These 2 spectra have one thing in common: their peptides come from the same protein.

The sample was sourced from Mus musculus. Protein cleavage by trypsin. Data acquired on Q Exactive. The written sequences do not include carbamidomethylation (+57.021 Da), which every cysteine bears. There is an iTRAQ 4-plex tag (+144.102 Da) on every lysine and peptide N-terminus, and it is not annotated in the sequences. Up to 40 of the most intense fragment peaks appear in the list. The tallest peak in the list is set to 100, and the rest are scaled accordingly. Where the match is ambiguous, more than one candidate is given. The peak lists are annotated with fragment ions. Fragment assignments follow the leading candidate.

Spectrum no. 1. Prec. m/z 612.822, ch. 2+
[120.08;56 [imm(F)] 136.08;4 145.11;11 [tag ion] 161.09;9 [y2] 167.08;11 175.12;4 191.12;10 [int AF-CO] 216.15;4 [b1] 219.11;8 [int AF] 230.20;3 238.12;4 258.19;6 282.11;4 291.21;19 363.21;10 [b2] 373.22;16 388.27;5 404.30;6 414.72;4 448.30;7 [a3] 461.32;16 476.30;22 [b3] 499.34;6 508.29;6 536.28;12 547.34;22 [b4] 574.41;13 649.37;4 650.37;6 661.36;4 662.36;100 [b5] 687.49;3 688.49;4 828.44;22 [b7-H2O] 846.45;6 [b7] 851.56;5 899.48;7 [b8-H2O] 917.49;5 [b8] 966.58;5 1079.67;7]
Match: AFLADPSAFAA, very high

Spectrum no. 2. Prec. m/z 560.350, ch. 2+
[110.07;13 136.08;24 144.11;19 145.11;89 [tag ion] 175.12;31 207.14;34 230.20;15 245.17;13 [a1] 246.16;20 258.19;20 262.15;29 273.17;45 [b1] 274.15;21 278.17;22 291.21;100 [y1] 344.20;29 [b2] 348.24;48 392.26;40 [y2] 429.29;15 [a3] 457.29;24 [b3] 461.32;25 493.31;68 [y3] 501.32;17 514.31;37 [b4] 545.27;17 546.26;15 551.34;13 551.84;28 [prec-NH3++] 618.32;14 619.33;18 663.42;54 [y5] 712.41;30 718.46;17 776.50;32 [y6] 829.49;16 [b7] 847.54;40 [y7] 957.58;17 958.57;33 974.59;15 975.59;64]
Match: QALGITTK, very high

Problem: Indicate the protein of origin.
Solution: Large ribosomal subunit protein uL10 (Rplp0, P14869).

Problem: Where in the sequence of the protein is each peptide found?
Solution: QALGITTK (139-146), AFLADPSAFAA (267-277).

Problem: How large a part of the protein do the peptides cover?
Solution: Of 317 residues, they cover 19 (6%).